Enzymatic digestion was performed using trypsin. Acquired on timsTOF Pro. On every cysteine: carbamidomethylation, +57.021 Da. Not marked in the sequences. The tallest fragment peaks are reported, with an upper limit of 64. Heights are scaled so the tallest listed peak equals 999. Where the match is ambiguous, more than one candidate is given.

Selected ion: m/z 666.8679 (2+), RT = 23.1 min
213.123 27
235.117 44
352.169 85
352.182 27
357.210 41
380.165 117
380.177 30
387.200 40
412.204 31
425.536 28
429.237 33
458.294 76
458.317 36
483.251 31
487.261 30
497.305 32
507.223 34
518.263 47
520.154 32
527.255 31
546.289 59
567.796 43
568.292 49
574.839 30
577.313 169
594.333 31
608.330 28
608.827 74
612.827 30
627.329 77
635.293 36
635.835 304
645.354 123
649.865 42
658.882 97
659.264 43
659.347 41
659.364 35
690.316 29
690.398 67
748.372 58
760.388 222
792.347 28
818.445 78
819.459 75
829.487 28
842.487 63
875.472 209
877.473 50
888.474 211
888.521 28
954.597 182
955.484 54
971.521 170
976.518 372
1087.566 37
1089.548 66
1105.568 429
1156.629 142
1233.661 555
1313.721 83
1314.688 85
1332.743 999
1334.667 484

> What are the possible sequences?
VKETGQIVTAMR
Confidence: 99%
Lower-ranked matches: nothing close

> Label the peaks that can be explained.
357.210 b(3) | 429.237 y(8)-H2O++ | 577.313 y(5) | 608.330 y(11)-H2O++ | 608.827 y(11)-NH3++ | 690.398 y(6) | 818.445 y(7) | 875.472 y(8) | 976.518 y(9) | 1087.566 y(10)-H2O | 1105.568 y(10) | 1233.661 y(11)
Further peaks fit a co-eluting peptide: AEVM[Oxidation]KDVEELR (2+), giving 546.289 y(4) | 645.354 y(5) | 690.316 b(6) | 888.474 y(7)